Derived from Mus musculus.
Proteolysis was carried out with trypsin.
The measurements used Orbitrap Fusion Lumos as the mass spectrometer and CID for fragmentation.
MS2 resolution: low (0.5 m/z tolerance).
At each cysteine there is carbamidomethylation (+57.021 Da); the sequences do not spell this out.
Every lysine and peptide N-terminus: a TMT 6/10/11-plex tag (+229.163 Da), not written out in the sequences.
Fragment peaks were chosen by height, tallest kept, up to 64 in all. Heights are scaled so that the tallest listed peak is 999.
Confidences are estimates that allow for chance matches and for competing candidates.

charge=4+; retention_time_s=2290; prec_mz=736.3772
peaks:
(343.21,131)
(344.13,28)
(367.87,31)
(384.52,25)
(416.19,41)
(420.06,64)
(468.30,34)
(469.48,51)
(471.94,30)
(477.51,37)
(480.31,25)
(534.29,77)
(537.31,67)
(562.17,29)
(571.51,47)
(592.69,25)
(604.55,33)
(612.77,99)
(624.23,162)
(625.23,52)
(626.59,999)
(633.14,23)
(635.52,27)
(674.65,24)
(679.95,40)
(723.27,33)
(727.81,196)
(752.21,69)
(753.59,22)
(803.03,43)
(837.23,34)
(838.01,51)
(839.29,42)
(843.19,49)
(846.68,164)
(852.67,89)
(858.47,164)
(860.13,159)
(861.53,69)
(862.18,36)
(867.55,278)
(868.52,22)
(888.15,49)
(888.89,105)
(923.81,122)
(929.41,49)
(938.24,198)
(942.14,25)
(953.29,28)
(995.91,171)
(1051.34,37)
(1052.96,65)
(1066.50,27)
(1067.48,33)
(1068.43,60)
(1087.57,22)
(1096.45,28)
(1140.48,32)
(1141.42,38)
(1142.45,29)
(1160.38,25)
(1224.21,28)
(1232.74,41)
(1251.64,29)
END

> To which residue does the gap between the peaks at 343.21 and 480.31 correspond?
Observed difference: 137.10. Matching residue: histidine (H). Residue mass: 137.06.

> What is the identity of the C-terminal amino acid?
Arginine, i.e. R.

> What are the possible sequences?
ADMFSLKPPGTDGVDNSQSGHPAR
Confidence: 99%

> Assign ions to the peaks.
626.59 = b7^2, 867.55 = b21^3, 938.24 = b14^2, 995.91 = b15^2, 846.68 = y17^2, 624.23 = y6, 860.13 = b12^2, 343.21 = y3, 923.81 = b23^3, 888.89 = b13^2, 612.77 = y12^2, 537.31 = y5, 1068.43 = y10, 625.23 = y6+i, 839.29 = y8, 416.19 = b2, 1251.64 = b7, 480.31 = y4

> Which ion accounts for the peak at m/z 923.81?
The peak at m/z 923.81 is assigned to b23^3, which represents the first 23 residues (ADMFSLKPPGTDGVDNSQSGHPA), charge 3+.

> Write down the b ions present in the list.
b2, b7, b12, b13, b14, b15, b21 and b23.

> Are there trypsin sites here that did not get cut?
The peptide contains none.

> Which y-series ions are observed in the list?
y3, y4, y5, y6, y8, y10, y12 and y17.